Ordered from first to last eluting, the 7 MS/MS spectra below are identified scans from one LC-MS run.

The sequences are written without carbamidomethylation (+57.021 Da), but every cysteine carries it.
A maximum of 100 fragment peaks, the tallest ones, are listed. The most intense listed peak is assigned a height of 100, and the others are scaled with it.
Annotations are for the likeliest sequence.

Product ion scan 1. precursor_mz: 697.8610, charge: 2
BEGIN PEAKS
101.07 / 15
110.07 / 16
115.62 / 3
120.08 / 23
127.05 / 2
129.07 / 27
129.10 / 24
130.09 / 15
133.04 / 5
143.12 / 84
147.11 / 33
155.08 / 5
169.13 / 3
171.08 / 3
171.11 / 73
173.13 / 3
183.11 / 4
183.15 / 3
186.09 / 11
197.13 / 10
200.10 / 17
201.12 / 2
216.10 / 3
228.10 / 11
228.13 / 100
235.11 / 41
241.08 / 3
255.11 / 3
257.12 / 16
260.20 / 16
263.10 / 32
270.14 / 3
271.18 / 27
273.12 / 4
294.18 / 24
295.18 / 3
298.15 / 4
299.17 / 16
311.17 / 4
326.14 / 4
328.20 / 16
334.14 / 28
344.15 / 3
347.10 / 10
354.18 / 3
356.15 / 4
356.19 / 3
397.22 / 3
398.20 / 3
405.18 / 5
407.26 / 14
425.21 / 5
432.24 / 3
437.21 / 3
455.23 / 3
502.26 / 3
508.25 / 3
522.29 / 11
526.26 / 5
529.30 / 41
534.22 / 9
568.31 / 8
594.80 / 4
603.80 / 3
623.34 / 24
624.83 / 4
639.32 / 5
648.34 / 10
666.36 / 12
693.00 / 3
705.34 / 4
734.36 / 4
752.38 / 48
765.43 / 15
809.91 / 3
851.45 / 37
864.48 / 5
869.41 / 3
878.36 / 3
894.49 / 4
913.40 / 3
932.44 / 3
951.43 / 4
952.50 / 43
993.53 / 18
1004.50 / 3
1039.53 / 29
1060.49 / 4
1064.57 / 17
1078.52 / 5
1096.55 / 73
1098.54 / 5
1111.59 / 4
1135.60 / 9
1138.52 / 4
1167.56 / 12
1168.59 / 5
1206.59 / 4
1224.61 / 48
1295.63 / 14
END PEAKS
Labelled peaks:
| m/z | ion |
|---|---|
| 101.07 | AG-CO internal |
| 120.08 | Imm-F |
| 129.07 | AG internal |
| 129.10 | y1-H2O |
| 130.09 | y1-NH3 |
| 143.12 | a2 |
| 147.11 | y1 |
| 171.11 | b2 |
| 173.13 | TV-CO internal |
| 183.11 | TV-H2O internal |
| 186.09 | GAG internal |
| 200.10 | AGA internal |
| 201.12 | TV internal |
| 216.10 | AGS internal |
| 228.13 | b3 |
| 257.12 | AGAG internal |
| 271.18 | a4 |
| 273.12 | GAGS internal |
| 294.18 | y2 |
| 299.17 | b4 |
| 328.20 | a5 |
| 356.19 | b5 |
| 407.26 | y3 |
| 425.21 | b6-H2O |
| 522.29 | y4 |
| 526.26 | b7-H2O |
| 603.80 | y12-H2O 2+ |
| 623.34 | y5 |
| 639.32 | y13-H2O 2+ |
| 734.36 | y6-H2O |
| 752.38 | y6 |
| 851.45 | y7 |
| 952.50 | y8 |
| 1039.53 | y9 |
| 1096.55 | y10 |
| 1206.59 | y12-H2O |
| 1224.61 | y12 |
Match: VAGAGSTVETDLFK [firm]
Neutral mass: 1393.707 Da

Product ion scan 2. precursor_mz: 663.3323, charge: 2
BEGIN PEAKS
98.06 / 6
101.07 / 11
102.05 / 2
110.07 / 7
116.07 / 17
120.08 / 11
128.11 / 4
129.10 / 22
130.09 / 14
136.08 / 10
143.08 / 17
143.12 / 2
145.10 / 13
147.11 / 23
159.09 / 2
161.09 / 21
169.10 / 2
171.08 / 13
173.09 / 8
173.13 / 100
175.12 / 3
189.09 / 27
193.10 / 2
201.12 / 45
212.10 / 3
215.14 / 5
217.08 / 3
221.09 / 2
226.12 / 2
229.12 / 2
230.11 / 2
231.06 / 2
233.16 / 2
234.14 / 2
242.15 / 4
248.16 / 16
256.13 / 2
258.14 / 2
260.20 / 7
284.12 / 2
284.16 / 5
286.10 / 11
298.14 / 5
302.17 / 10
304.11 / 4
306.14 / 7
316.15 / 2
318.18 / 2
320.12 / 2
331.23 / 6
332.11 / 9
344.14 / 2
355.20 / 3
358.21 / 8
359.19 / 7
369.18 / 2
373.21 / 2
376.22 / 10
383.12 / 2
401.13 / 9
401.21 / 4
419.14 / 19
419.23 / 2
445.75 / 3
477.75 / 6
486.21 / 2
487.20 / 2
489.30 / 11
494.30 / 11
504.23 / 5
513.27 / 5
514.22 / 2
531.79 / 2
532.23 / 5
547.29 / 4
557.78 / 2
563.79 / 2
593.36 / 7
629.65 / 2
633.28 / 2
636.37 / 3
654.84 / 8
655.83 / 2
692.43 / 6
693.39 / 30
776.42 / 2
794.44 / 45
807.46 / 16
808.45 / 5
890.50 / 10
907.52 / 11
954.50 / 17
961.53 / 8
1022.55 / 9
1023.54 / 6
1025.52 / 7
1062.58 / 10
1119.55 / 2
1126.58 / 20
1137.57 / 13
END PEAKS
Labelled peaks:
| m/z | ion |
|---|---|
| 101.07 | Imm-Q |
| 120.08 | Imm-F |
| 129.10 | y1-H2O |
| 130.09 | y1-NH3 |
| 147.11 | y1 |
| 161.09 | a2 |
| 171.08 | b2-H2O |
| 189.09 | b2 |
| 248.16 | y2 |
| 286.10 | b3-H2O |
| 304.11 | b3 |
| 306.14 | TGF internal |
| 318.18 | GFL internal |
| 332.11 | TDD internal |
| 344.14 | DDL internal |
| 358.21 | y3-H2O |
| 359.19 | y3-NH3 |
| 376.22 | y3 |
| 401.13 | b4-H2O |
| 419.14 | b4 |
| 419.23 | LTGF internal |
| 445.75 | y8-NH3 2+ |
| 489.30 | y4 |
| 504.23 | a5 |
| 514.22 | b5-H2O |
| 532.23 | b5 |
| 633.28 | b6 |
| 636.37 | y5 |
| 693.39 | y6 |
| 776.42 | y7-H2O |
| 794.44 | y7 |
| 890.50 | y8-NH3 |
| 907.52 | y8 |
| 1022.55 | y9 |
| 1119.55 | y10-H2O |
| 1137.57 | y10 |
Match: STDDLTGFLQTK [firm]
Neutral mass: 1324.650 Da

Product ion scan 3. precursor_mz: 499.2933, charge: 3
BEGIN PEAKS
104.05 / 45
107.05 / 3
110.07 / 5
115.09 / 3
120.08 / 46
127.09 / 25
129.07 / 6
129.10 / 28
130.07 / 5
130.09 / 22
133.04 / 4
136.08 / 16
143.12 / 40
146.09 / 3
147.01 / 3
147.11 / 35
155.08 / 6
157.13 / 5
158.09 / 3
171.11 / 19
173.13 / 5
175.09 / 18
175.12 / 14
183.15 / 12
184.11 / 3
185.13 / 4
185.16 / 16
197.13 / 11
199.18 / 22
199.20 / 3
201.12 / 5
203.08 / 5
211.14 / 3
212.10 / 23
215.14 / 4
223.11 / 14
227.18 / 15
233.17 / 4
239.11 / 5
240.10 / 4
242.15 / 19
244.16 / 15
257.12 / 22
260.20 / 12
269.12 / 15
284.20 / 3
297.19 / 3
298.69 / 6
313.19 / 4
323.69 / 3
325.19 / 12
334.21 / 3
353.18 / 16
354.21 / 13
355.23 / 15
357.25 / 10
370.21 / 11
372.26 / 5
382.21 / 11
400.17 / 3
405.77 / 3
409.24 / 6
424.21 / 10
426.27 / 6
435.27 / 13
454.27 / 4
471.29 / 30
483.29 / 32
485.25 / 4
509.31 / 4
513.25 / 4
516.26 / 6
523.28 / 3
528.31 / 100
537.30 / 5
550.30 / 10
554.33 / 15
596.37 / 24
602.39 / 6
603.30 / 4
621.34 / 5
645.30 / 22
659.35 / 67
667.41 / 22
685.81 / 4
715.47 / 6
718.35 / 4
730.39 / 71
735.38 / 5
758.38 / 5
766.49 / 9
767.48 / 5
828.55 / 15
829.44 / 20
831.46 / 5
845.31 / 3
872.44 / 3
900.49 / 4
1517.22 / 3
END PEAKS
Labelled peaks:
| m/z | ion |
|---|---|
| 104.05 | Imm-M |
| 127.09 | GP-CO internal |
| 129.10 | y1-H2O |
| 130.09 | y1-NH3 |
| 143.12 | AV-CO internal |
| 147.11 | y1 |
| 155.08 | GP internal |
| 157.13 | LA-CO internal |
| 171.11 | AV internal |
| 175.09 | AM-CO internal |
| 184.11 | PN-CO internal |
| 185.13 | LA internal |
| 199.18 | a2 |
| 203.08 | AM internal |
| 212.10 | PN internal |
| 227.18 | b2 |
| 242.15 | LQ internal |
| 257.12 | QQ internal |
| 260.20 | y2 |
| 269.12 | GPN internal |
| 284.20 | LAV internal |
| 313.19 | QLA internal |
| 325.19 | PNI internal |
| 355.23 | b3 |
| 370.21 | LQQ internal |
| 382.21 | GPNI internal |
| 454.27 | y4-NH3 |
| 471.29 | y4 |
| 483.29 | b4 |
| 528.31 | y5 |
| 596.37 | b5 |
| 659.35 | y6 |
| 667.41 | b6 |
| 730.39 | y7 |
| 900.49 | y9 |
Match: ILQQLAVAMGPNIK [firm]
Neutral mass: 1494.858 Da

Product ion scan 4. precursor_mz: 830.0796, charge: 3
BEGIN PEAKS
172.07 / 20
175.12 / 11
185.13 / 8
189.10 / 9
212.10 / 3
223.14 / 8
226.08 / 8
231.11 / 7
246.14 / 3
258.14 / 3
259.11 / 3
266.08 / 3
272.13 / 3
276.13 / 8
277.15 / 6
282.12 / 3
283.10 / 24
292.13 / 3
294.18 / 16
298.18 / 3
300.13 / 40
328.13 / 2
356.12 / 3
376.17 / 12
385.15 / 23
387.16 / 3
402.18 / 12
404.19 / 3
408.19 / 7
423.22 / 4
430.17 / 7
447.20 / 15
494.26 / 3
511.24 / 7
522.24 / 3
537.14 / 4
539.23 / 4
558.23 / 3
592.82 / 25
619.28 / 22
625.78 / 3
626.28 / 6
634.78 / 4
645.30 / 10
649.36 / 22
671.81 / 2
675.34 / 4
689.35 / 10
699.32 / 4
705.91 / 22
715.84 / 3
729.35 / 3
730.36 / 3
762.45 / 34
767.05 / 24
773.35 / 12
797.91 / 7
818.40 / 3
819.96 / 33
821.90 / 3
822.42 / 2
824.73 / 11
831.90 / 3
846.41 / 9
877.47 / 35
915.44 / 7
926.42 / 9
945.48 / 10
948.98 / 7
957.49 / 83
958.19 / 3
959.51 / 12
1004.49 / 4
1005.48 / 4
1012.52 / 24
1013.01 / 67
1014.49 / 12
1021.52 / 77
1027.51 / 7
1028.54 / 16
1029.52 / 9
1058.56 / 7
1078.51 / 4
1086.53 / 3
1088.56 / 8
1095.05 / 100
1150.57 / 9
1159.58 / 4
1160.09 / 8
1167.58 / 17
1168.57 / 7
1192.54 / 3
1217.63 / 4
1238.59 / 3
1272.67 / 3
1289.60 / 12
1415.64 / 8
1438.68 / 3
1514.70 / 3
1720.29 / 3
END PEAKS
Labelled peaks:
| m/z | ion |
|---|---|
| 172.07 | b2 |
| 175.12 | y1 |
| 272.13 | a3 |
| 276.13 | QF internal |
| 282.12 | b3-H2O |
| 283.10 | b3-NH3 |
| 300.13 | b3 |
| 404.19 | QFQ internal |
| 430.17 | b4-NH3 |
| 447.20 | b4 |
| 558.23 | b5-NH3 |
| 592.82 | y10 2+ |
| 649.36 | y11 2+ |
| 689.35 | y6 |
| 705.91 | y12 2+ |
| 762.45 | y13 2+ |
| 818.40 | y7 |
| 819.96 | y14 2+ |
| 877.47 | y15 2+ |
| 948.98 | y16-NH3 2+ |
| 957.49 | y16 2+ |
| 1012.52 | y17-H2O 2+ |
| 1013.01 | y17-NH3 2+ |
| 1021.52 | y17 2+ |
| 1028.54 | y9 |
| 1086.53 | y18-NH3 2+ |
| 1095.05 | y18 2+ |
| 1150.57 | y19-NH3 2+ |
Match: GNQFQCDDLIIRPLESQGIER [firm]
Neutral mass: 2487.217 Da

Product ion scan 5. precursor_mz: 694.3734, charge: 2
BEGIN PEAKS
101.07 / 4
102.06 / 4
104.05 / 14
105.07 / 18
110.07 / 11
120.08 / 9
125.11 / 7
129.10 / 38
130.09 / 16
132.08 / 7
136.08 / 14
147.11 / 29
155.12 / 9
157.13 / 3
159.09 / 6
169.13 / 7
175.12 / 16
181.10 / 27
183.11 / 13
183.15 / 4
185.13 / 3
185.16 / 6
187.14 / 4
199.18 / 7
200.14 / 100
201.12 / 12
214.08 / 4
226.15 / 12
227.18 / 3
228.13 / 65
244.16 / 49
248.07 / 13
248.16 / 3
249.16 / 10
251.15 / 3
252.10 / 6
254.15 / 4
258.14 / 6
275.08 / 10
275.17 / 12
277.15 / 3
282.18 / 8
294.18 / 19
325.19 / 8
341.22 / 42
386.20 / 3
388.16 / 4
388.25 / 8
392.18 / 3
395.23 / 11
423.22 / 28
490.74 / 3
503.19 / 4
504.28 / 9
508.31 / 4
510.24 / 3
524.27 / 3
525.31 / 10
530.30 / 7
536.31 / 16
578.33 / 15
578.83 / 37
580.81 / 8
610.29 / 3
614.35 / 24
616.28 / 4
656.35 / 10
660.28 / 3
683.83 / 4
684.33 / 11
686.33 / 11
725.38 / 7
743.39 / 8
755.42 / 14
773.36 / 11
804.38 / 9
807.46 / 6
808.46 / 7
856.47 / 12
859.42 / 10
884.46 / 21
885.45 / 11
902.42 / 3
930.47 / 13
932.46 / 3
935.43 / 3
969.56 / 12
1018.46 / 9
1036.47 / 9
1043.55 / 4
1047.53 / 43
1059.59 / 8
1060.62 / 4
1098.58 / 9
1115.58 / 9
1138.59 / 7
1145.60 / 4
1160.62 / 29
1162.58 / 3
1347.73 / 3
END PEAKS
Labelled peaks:
| m/z | ion |
|---|---|
| 101.07 | Imm-Q |
| 102.06 | Imm-E |
| 104.05 | Imm-M |
| 110.07 | Imm-H |
| 129.10 | y1-H2O |
| 130.09 | y1-NH3 |
| 136.08 | Imm-Y |
| 147.11 | y1 |
| 200.14 | a2 |
| 228.13 | b2 |
| 258.14 | y2-NH3 |
| 275.17 | y2 |
| 341.22 | b3 |
| 388.25 | y3 |
| 504.28 | b4 |
| 524.27 | y8 2+ |
| 525.31 | y4 |
| 580.81 | y9 2+ |
| 656.35 | y5 |
| 755.42 | y6 |
| 884.46 | y7 |
| 1047.53 | y8 |
| 1160.62 | y9 |
Match: NLLYEVMHLQK [firm]
Neutral mass: 1386.732 Da

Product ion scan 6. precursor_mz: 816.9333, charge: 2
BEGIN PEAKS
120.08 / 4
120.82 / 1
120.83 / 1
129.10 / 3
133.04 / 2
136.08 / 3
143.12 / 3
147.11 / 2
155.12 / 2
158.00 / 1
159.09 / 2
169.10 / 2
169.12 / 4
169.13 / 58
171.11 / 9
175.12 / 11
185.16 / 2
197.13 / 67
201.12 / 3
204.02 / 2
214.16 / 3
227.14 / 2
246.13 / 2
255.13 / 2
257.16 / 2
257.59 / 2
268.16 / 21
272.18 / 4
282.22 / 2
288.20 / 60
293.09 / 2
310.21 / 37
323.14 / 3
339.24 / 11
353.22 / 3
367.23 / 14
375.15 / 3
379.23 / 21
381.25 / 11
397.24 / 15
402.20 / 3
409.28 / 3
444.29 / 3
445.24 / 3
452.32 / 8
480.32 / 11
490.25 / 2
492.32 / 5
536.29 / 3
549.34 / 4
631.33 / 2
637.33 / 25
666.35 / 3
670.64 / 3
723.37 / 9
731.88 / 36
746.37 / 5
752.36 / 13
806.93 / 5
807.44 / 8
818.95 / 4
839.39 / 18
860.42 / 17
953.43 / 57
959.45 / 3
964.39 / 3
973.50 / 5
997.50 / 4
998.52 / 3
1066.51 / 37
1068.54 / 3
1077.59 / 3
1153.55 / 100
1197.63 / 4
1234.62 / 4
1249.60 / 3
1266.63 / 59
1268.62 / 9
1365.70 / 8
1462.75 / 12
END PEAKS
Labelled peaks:
| m/z | ion |
|---|---|
| 120.08 | Imm-F |
| 143.12 | a2 |
| 169.10 | AP internal |
| 169.13 | PV-CO internal |
| 171.11 | b2 |
| 175.12 | y1 |
| 197.13 | PV internal |
| 201.12 | LS internal |
| 268.16 | b3 |
| 288.20 | y2 |
| 310.21 | PVL internal |
| 339.24 | a4 |
| 367.23 | b4 |
| 381.25 | APVL internal |
| 397.24 | PVLS internal |
| 402.20 | SINS internal |
| 452.32 | a5 |
| 480.32 | b5 |
| 549.34 | b6-H2O |
| 637.33 | y5 |
| 723.37 | y13-NH3 2+ |
| 731.88 | y13 2+ |
| 752.36 | y6 |
| 839.39 | y7 |
| 953.43 | y8 |
| 1066.51 | y9 |
| 1153.55 | y10 |
| 1249.60 | y11-NH3 |
| 1266.63 | y11 |
| 1365.70 | y12 |
| 1462.75 | y13 |
Match: VAPVLSINSDFSDLR [firm]
Neutral mass: 1631.852 Da

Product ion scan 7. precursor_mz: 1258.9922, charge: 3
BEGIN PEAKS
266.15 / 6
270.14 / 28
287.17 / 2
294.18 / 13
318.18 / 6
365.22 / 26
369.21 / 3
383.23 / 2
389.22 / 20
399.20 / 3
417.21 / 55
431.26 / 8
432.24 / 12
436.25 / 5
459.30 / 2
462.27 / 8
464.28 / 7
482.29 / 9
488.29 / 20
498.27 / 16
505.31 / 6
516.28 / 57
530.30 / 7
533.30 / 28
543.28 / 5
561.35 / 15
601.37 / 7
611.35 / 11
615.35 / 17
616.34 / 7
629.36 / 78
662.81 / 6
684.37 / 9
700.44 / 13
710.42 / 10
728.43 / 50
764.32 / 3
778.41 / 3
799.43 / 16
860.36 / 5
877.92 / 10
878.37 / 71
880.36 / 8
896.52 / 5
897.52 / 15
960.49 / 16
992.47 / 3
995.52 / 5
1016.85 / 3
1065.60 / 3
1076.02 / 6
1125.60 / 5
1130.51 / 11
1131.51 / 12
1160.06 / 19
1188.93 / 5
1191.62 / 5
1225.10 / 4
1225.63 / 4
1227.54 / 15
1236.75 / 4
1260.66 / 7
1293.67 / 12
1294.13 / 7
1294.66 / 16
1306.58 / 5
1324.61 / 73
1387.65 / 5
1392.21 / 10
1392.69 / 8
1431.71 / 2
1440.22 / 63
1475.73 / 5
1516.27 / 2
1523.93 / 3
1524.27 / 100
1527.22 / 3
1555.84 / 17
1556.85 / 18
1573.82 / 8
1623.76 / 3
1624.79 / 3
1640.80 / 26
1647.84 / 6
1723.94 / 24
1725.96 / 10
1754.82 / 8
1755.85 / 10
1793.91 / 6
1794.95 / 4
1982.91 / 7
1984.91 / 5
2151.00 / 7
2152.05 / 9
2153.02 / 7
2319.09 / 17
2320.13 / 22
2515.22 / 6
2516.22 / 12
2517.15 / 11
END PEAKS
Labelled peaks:
| m/z | ion |
|---|---|
| 266.15 | PAP internal |
| 270.14 | PTA internal |
| 294.18 | PPV internal |
| 318.18 | AFV internal |
| 365.22 | VPAP internal |
| 369.21 | VPTA internal |
| 389.22 | PPPP internal |
| 417.21 | PTAF internal |
| 432.24 | y4 |
| 462.27 | PAPPV internal |
| 464.28 | b5-H2O |
| 482.29 | b5 |
| 516.28 | PTAFV internal |
| 533.30 | PAPPVA internal |
| 543.28 | y5-H2O |
| 601.37 | a6 |
| 611.35 | b6-H2O |
| 629.36 | b6 |
| 662.81 | y12 2+ |
| 700.44 | a7 |
| 710.42 | b7-H2O |
| 728.43 | b7 |
| 877.92 | y16 2+ |
| 896.52 | b9 |
| 1076.02 | y20 2+ |
| 1130.51 | y10 |
| 1131.51 | y10 isotope |
| 1160.06 | y22 2+ |
| 1227.54 | y11 |
| 1306.58 | y12-H2O |
| 1324.61 | y12 |
| 1431.71 | y28-NH3 2+ |
| 1440.22 | y28 2+ |
| 1475.73 | y29 2+ |
| 1524.27 | y30 2+ |
| 1573.82 | y31 2+ |
| 1754.82 | y16 |
| 1982.91 | y18 |
| 2151.00 | y20 |
| 2319.09 | y22 |
| 2515.22 | y24 |
| 2516.22 | y24 isotope |
Match: IVPTAFVPAPPVAPVPAPAPMPPVHPPPPMEDEPTSK [good]
Neutral mass: 3773.955 Da

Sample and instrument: Organism: Homo sapiens. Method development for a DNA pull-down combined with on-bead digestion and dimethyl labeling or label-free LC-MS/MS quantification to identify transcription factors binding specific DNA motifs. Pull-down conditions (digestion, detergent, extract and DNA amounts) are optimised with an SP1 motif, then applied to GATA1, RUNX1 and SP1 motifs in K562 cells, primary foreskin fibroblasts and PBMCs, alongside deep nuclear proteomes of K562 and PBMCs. How were the ions fragmented? By HCD.